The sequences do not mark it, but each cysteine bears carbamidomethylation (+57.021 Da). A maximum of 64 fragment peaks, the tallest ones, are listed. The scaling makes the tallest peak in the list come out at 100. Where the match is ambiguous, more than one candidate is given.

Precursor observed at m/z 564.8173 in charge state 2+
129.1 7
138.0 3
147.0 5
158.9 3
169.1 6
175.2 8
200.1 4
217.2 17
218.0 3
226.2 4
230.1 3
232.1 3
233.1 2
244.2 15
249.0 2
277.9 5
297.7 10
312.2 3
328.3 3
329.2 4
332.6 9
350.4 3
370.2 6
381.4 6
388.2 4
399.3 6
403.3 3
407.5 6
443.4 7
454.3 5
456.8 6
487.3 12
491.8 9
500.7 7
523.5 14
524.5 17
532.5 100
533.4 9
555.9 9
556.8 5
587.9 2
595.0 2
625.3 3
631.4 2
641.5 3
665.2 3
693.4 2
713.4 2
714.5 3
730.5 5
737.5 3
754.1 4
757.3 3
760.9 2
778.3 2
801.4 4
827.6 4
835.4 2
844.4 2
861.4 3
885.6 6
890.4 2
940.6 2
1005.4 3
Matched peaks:
- y2, 244.2
- y5, 631.4
- b3, 200.1
- b4, 328.3
- b5, 399.3
- b9, 885.6
- b10 2+, 491.8
- y6-NH3, 713.4
- p-H2O 2+, 555.9
Rank 1: AGAQAVHLHPK
ID confidence: 99%
Modified residues: none; Elemental formula: C50H81N17O13; Monoisotopic mass: 1127.6200 Da; Precursor mass error: +0.1 ppm; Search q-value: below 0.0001; Organism: Mycolicibacterium smegmatis; Precursor neutral mass: 1127.620 Da

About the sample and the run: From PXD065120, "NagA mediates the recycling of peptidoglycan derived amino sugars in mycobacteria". Source species: Mycolicibacterium smegmatis. Sample conditions: material: whole cells; medium: Middlebrook 7H9; time: mid-exponential phase (OD600 0.8); genotype: nagA deletion mutant. Enzyme: trypsin. Acquired on Orbitrap Fusion. Fragment tolerance: 0.5 m/z.